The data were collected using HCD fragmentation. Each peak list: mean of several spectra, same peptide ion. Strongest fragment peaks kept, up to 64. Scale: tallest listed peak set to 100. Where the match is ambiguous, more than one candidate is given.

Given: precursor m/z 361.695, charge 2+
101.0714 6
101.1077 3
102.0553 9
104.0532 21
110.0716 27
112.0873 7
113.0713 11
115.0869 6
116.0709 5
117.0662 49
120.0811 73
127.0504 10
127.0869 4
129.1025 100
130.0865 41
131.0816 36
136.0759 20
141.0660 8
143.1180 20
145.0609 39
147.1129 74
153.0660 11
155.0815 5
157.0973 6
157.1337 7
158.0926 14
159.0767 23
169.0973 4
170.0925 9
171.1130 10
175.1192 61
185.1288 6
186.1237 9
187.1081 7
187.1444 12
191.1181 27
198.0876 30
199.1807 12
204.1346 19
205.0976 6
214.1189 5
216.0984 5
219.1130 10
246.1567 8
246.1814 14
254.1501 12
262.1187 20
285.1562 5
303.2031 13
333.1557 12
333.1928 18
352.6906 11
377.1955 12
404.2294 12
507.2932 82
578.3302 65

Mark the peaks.
immonium K 101.1077; a2 117.0662; immonium F 120.0811; b2-H2O 127.0504; y1-H2O 129.1025; y1-NH3 130.0865; internal SA-CO 131.0816; internal SA-H2O 141.0660; b2 145.0609; y1 147.1129; internal GV 157.0973; internal SA 159.0767; internal AF-CO 191.1181; b3-H2O 198.0876; internal FG 205.0976; internal GGV 214.1189; b3 216.0984; internal AF 219.1130; y2 246.1814; y5(2+) 254.1501; internal FGG 262.1187; y3 303.2031; internal AFGG 333.1557; precursor-H2O(2+) 352.6906; y5 507.2932; y6 578.3302

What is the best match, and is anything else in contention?
GSAFGGVK - 99%